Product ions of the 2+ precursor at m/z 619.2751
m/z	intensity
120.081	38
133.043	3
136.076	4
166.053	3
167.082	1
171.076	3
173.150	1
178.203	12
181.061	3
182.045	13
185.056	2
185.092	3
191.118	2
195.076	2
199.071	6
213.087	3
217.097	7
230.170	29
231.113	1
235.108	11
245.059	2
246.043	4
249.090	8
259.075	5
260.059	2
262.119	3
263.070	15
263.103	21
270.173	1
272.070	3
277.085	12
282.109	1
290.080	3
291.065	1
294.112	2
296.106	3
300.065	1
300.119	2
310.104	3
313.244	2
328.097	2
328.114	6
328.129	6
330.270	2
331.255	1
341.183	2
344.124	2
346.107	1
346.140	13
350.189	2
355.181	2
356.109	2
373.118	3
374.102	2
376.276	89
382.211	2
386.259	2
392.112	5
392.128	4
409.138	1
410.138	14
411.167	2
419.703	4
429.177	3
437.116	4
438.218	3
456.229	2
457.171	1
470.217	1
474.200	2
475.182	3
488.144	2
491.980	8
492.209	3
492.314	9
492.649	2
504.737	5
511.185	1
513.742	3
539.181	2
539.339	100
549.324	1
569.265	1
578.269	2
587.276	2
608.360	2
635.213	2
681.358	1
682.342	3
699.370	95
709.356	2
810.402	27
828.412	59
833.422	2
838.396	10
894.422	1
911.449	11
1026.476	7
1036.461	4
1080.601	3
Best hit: FDM[+15.9949]EC[+57.0215]YK[+229.1629] (98%)
Modified residues: oxidation on M3, carbamidomethylation on C5 and a TMT 6/10/11-plex tag on K7; Calculated mass: 1236.5358 Da; Bond coverage: 5 of 6; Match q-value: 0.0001; Precursor neutral mass: 1236.536 Da; Residues the ladder does not order: F1-D2
Fragment assignments:
immonium F	120.08
immonium C(cam)	133.04
immonium Y	136.08
whole tag	230.17
a(2)+	235.11
int M[+15.9949]E-CO	249.09
int M[+15.9949]E-H2O	259.08
int DM[+15.9949]	263.07
b(2)+	263.10
int EC[+57.0215]-H2O	272.07
int M[+15.9949]E	277.09
int EC[+57.0215]	290.08
b(3)-CH4SO+	346.14
int DM[+15.9949]E-H2O	374.10
y(1)+	376.28
int DM[+15.9949]E	392.11
b(3)-H2O+	392.13
b(3)+	410.14
int M[+15.9949]EC[+57.0215]	437.12
b(4)-CH4SO+	475.18
a(4)+	511.19
b(4)+	539.18
y(2)+	539.34
prec-CH4SO++	587.28
b(5)-CH4SO+	635.21
y(3)-H2O+	681.36
y(3)-NH3+	682.34
y(3)+	699.37
y(4)-H2O+	810.40
y(4)+	828.41
y(5)-CH4SO+	911.45
y(6)-CH4SO+	1026.48

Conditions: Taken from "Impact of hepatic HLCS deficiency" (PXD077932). Sample origin: Mus musculus. Experimental condition: run type: fraction series; material: liver; genotype: Hlcs floxed; time: 24 h fasted; tmt mix: eGFP-injected control and iCre-injected Hlcs liver knockout; fraction: 6. The protein sample was treated with trypsin for digestion. Instrument and fragmentation method: Orbitrap Fusion Lumos, HCD.